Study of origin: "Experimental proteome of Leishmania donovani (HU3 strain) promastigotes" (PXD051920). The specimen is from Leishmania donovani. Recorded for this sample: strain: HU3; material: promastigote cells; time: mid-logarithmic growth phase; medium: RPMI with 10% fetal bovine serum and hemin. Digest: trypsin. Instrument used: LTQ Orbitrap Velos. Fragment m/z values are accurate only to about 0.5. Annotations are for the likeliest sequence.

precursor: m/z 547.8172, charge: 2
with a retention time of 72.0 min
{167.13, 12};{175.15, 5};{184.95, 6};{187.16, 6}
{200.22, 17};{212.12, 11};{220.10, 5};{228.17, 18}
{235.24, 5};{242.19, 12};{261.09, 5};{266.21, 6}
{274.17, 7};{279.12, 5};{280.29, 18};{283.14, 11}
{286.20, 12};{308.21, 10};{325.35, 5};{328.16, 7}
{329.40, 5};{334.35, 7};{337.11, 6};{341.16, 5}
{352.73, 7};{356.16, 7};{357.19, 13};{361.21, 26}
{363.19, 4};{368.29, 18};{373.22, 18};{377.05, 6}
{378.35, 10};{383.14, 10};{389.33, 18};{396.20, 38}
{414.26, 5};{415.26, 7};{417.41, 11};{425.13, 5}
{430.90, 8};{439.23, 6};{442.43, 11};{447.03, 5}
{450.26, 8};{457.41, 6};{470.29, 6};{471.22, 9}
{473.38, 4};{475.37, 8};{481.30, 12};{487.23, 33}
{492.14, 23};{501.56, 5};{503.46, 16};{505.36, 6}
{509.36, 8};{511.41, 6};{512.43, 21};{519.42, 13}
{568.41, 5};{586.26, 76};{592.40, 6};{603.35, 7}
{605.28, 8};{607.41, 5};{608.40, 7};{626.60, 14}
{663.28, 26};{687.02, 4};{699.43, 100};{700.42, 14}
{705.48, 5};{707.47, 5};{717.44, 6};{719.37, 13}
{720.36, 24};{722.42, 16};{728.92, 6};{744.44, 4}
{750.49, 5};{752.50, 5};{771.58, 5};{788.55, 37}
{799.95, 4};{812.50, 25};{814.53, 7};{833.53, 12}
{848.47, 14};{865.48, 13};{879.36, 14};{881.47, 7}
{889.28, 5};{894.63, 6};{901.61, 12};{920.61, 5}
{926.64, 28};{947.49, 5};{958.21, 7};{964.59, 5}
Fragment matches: b3-NH3 = 266.21, b3 = 283.14, y3-NH3 = 356.16, a4 = 368.29, y3 = 373.22, b4 = 396.20, y4-NH3 = 470.29, a5 = 481.30, y4 = 487.23, b5 = 509.36, y9^2+ = 512.43, y5-H2O = 568.41, y5 = 586.26, b6 = 608.40, y6 = 699.43, y6 isotope = 700.42, b7-NH3 = 705.48, b7 = 722.42, y7 = 812.50, y8 = 926.64
First choice: APNIIVNPEK - 99%
Molecular formula: C49H83N13O15
Precursor mass error: +6.1 ppm
Matched intensity: 38%
Backbone bonds with an ion: 7 of 9
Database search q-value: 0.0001
Order not shown by the fragments: P8-K10